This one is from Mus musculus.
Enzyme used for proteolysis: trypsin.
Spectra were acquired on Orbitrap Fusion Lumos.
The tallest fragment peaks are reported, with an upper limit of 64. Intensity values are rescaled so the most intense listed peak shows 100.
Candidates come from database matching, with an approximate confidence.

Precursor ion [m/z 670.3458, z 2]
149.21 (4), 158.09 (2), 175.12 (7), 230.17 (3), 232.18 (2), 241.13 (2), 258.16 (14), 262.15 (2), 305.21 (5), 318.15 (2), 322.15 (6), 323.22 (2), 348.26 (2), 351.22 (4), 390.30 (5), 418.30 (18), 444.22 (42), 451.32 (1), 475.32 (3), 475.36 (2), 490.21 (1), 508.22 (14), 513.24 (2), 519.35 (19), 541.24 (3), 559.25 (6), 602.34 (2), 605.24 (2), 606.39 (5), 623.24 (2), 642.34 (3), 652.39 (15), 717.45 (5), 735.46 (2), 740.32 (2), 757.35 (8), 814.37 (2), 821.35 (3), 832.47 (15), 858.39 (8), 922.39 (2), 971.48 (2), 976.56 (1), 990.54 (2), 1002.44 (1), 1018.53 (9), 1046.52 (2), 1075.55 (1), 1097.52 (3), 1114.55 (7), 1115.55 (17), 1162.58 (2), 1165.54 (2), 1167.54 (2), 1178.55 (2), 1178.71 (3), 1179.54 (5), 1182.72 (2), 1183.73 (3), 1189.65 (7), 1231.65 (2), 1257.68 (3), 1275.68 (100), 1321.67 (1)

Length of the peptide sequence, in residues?
9 amino acid residues.

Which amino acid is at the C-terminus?
R = arginine.

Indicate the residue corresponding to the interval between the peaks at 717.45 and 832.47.
A difference of 115.02 is observed; it matches asparagine (N) with deamidation, residue mass 115.03.

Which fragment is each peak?
175.12 → y1+
322.15 → y2+
508.22 → y4+
623.24 → y5+
821.35 → y7+
922.39 → y8+
418.30 → b1+
519.35 → b2+
717.45 → b4+
832.47 → b5+
1018.53 → b7+
158.09 → y1-NH3+
258.16 → y2-CH4SO+
444.22 → y4-CH4SO+
490.21 → y4-H2O+
559.25 → y5-CH4SO+
605.24 → y5-H2O+
757.35 → y7-CH4SO+
858.39 → y8-CH4SO+
390.30 → a1+
990.54 → a7+
305.21 → tag ion

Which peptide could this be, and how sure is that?
(+304.21)-LTPTN(+0.98)GEM(+15.99)R, 0.99

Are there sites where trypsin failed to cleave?
The peptide contains none.

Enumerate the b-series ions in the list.
b1, b2, b4, b5 and b7.

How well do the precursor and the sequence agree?
The m/z should be 670.3460 in theory, so the error is -0.3 ppm.